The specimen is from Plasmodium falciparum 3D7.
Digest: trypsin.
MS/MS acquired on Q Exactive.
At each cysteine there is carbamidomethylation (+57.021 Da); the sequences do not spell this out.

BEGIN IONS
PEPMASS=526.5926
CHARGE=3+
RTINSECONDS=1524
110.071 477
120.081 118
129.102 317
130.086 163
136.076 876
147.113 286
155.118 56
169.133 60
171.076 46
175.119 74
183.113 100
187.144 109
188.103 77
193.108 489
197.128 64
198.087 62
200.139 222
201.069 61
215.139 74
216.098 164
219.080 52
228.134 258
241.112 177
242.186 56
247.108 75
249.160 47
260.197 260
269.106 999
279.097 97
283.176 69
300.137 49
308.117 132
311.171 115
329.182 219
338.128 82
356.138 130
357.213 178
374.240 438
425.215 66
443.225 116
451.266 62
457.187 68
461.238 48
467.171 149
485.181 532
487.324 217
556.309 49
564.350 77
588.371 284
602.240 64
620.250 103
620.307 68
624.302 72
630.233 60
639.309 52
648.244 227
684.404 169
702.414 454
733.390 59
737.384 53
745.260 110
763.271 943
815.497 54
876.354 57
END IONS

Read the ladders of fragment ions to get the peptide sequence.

Precursor at m/z 526.5926 and 3+, hence neutral mass 1576.756 Da.

The y ions, taken from the C-terminus, build up from water plus a proton (19.018):
y1 147.113: +128.095 = K
y2 260.197: +113.084 = L/I
y3 374.240: +114.043 = N
y4 487.324: +113.084 = L/I
y5 588.371: +101.047 = T
y6 702.414: +114.043 = N
y7 815.497: +113.083 = L/I
Interval from the last y ion to the full peptide (MH+): 762.27 = an unread stretch

b ladder as read from the N-terminus, with a proton (1.007) as the base:
b2 269.106: +268.099 = perhaps H + M (order unknown)
b3 356.138: +87.032 = S
b4 485.181: +129.043 = E
b5 648.244: +163.063 = Y
b6 763.271: +115.027 = D
b7 876.354: +113.083 = L/I

These steps get as far as {268.099}SEYDLNTLNLK, leaving the gaps open. Leu and Ile weigh the same, so both are written L.

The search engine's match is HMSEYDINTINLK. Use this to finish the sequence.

The gap of 268.099 is HM, calculated 268.099.
Whole peptide: calculated 1576.756 Da, measured 1576.756.

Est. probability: 0.99
Fragment annotation: 110.071 -> immonium H, 129.102 -> y1-18, 130.086 -> y1-17, 136.076 -> immonium Y, 147.113 -> y1, 187.144 -> internal-TI-28, 188.103 -> internal-NT-28, 197.128 -> internal-TI-18, 198.087 -> internal-NT-18, 200.139 -> internal-IN-28, 201.069 -> internal-MS-18, 215.139 -> internal-TI, 216.098 -> internal-NT, 219.080 -> internal-MS, 228.134 -> internal-IN, 241.112 -> a2, 242.186 -> y2-18, 260.197 -> y2, 269.106 -> b2, 279.097 -> internal-YD, 311.171 -> internal-INT-18, 329.182 -> internal-INT, 338.128 -> b3-18, 356.138 -> b3, 357.213 -> y3-17, 374.240 -> y3, 443.225 -> internal-NTIN, 457.187 -> a4, 467.171 -> b4-18, 485.181 -> b4, 487.324 -> y4, 588.371 -> y5, 620.250 -> a5, 630.233 -> b5-18, 648.244 -> b5, 684.404 -> y6-18, 702.414 -> y6, 745.260 -> b6-18, 763.271 -> b6, 815.497 -> y7, 876.354 -> b7